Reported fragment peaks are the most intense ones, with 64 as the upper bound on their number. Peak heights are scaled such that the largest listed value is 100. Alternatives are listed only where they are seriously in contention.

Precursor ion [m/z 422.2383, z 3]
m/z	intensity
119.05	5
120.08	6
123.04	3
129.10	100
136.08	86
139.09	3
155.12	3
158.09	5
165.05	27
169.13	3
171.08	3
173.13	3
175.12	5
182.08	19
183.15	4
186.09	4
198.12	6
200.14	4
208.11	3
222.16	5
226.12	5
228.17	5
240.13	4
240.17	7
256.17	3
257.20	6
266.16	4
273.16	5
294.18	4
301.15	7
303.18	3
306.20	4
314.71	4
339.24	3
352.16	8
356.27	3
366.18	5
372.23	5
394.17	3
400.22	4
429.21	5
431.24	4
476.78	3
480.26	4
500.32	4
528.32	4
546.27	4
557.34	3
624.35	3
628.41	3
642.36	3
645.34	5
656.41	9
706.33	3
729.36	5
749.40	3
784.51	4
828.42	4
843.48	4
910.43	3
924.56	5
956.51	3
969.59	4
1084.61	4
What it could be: {"KKVGSGVKNANY": 0.99}
Modifications: none
Formula: C55H93N17O17
Intensity explained: 57%
Bond coverage: 8 of 11
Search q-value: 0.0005
Peak annotations: y1 (182.08), b2 (257.20), b2^2 (129.10), b3 (356.27), b5 (500.32), b6 (557.34), b7 (656.41), b8 (784.51), b10 (969.59), b2-NH3 (240.17), b3-NH3 (339.24), b10-NH3^2 (476.78), a7 (628.41), internal NA-CO (158.09), internal NA (186.09), internal KV (228.17), internal VGSG (301.15), internal KVGS (372.23), immonium Y (136.08)

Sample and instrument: The specimen is from Caenorhabditis elegans. Sample details: strain: syp-4::ha(ie29); gfp::cosa-1(meIs8); genotype: HA-tagged SYP-4, GFP-tagged COSA-1; material: meiotic nuclei from germline; time: young adult (48 hours after L1); medium: peptone-enriched nematode growth medium with E. coli OP50; treatment: bait: anti-HA antibody (SYP-4::HA); extract: anti-HA immunoprecipitation, in-gel digestion. The sample was digested using chymotrypsin.